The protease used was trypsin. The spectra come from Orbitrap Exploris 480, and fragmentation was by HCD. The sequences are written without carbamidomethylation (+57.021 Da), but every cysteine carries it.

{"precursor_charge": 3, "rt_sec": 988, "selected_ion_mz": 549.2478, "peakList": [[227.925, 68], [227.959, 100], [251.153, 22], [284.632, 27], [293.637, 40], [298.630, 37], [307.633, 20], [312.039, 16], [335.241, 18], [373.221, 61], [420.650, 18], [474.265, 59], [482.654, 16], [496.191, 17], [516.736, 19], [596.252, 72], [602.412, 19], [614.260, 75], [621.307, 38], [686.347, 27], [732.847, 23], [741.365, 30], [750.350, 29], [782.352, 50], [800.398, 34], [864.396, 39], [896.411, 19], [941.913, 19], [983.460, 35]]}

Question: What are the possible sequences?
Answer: HLM[Oxidation]ESPANEM[Oxidation]TPTR - very strong, 99%

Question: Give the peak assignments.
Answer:
- 251.153: b2
- 298.630: b5-H2O^2
- 307.633: b5^2
- 373.221: y3
- 474.265: y4
- 516.736: y9^2
- 596.252: b5-H2O
- 614.260: b5
- 621.307: y5
- 686.347: y6-CH4SO
- 750.350: y6
- 782.352: b7
- 800.398: y7-CH4SO
- 864.396: y7
- 896.411: b8

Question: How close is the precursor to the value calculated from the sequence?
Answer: Theoretical m/z = 549.2485, thus error = -1.2 ppm.

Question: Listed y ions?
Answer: y3, y4, y5, y6, y7 and y9.